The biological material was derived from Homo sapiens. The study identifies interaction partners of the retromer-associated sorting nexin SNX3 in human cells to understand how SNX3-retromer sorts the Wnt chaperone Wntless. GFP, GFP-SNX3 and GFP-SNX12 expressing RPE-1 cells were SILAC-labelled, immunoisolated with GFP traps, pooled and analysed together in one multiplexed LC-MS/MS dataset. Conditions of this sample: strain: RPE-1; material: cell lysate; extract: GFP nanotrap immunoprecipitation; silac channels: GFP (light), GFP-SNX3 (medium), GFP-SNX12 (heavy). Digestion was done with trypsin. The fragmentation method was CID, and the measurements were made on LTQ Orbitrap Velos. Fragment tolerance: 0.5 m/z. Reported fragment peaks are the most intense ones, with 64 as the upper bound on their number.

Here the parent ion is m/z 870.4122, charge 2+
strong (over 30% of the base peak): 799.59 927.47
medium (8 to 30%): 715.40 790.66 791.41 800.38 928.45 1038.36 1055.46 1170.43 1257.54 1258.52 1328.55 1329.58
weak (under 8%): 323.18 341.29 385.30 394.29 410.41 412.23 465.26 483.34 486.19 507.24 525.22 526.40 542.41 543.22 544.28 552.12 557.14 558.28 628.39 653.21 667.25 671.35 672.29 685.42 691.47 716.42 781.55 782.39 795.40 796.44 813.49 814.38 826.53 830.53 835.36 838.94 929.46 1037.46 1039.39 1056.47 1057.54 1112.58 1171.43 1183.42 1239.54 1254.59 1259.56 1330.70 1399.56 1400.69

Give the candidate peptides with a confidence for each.
AAPTAASDQPDSAATTEK(+8) (secure, 99%)

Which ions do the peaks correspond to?
323.18	b4-H2O+
341.29	b4+
385.30	y3+
394.29	b5-H2O+
412.23	b5+
465.26	b6-H2O+
483.34	b6+
486.19	y4+
552.12	b7-H2O+
557.14	y5+
558.28	y5+ iso1
628.39	y6+
667.25	b8-H2O+
685.42	b8+
715.40	y7+
716.42	y7+ iso1
790.66	y16-H2O++
795.40	b9-H2O+
799.59	y16++
830.53	y8+
927.47	y9+
928.45	y9+ iso1
1037.46	y10-H2O+
1038.36	y10-NH3+
1039.39	y10-NH3+ iso1
1055.46	y10+
1056.47	y10+ iso1
1112.58	b12+
1170.43	y11+
1171.43	y11+ iso1
1183.42	b13+
1239.54	y12-H2O+
1254.59	b14+
1257.54	y12+
1258.52	y12+ iso1
1328.55	y13+
1329.58	y13+ iso1
1399.56	y14+
1400.69	y14+ iso1